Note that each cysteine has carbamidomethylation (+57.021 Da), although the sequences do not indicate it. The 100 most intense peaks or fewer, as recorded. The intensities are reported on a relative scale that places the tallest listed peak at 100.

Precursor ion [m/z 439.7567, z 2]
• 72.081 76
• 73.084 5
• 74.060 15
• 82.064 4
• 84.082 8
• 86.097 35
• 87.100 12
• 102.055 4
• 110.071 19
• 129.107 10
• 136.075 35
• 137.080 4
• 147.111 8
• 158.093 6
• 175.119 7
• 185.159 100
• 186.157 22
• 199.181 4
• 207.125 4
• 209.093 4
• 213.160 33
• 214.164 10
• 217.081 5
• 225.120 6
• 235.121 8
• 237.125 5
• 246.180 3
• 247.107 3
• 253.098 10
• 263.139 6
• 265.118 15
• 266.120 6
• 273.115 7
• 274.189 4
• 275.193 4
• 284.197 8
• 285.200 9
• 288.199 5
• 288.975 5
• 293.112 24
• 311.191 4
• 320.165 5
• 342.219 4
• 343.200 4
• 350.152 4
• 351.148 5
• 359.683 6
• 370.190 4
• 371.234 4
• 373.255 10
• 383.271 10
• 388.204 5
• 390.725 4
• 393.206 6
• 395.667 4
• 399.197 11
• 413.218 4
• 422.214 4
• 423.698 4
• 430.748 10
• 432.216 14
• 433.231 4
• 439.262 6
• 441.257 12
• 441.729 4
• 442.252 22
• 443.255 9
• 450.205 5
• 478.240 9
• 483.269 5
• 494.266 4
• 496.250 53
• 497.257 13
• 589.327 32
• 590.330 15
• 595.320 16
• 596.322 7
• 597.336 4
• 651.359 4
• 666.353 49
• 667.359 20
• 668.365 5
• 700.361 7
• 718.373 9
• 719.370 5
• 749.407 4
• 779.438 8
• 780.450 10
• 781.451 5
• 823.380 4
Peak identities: 147.111 [y1 +K] | 399.197 [y3 +HD] | 496.250 [y4 +P] | 595.320 [y5 +V] | 666.353 [y6 +A] | 779.438 [y7 +L] | 213.160 [b2 +VL] | 284.197 [b3 +A] | 383.271 [b4 +V] | 478.240 [y4-H2O] | 430.748 [p-H2O++] | 72.081 [Imm-V] | 84.082 [Imm-K-NH3] | 86.097 [Imm-L/I] | 110.071 [Imm-H] | 73.084 [Imm-V isotope] | 214.164 [b2 isotope] | 497.257 [y4 isotope] | 596.322 [y5 isotope] | 667.359 [y6 isotope] | 668.365 [y6 2nd isotope]
Possible peptides: {"VLAVPHDK": "tentative, 50%", "VIAVPHDK": "tentative, 50%"}
Mass alone cannot separate the I and L versions.

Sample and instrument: In terms of species, the sample is from Pseudomonas taiwanensis. Cells sampled at OD600 0.5, 2.5 and after glucose depletion; proteins extracted from biomass and prepared for shotgun proteomics by a published protocol; LC-MS on an Agilent 6550 iFunnel Q-TOF. Experimental condition: strain: VLB120; material: cells. For digestion, trypsin was used. The spectra were recorded on 6550 iFunnel Q-TOF LC/MS.